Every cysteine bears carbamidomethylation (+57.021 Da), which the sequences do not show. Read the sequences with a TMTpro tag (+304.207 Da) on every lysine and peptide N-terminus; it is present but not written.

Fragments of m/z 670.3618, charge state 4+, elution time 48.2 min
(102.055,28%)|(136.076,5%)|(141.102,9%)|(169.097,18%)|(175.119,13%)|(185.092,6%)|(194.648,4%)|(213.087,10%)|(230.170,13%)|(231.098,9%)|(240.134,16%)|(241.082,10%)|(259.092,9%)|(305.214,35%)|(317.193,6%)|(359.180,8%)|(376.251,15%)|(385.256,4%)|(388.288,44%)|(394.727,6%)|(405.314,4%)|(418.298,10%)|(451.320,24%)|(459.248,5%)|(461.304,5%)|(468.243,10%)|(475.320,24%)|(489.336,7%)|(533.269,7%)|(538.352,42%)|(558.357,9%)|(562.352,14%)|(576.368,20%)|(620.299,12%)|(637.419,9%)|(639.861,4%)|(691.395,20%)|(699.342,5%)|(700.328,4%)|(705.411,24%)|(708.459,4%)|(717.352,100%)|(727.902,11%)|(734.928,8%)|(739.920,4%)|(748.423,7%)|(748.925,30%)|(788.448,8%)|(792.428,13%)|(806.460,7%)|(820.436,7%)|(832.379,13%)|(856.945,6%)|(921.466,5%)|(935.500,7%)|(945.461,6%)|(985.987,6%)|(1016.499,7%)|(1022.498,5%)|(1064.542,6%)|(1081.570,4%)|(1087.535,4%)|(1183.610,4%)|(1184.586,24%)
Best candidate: IASDESDKEEEEAVSK - confident
Chemical formula: C95[13C]21H191N21[15N]6O43
Intensity explained: 32%
Precursor neutral mass: 2677.418 Da
Residues the ladder does not order: S6-D7
Assigned peaks: {"451.320": "y1 +K", "538.352": "y2 +S", "637.419": "y3 +V", "708.459": "y4 +A", "418.298": "b1 +I", "489.336": "b2 +A", "576.368": "b3 +S", "691.395": "b4 +D", "820.436": "b5 +E", "1022.498": "b7 +SD", "727.902": "b8^2+ +K", "792.428": "b9^2+ +E", "856.945": "b10^2+ +E", "921.466": "b11^2+ +E", "985.987": "b12^2+ +E", "558.357": "b3-H2O", "102.055": "imm E", "305.214": "whole tag"}

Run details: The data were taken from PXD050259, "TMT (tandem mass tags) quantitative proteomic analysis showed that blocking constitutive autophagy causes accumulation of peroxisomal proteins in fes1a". Sample source (organism): Arabidopsis thaliana. Sample details: material: seedlings; medium: MS solid medium. Enzyme: trypsin. Acquired on Q Exactive HF with HCD.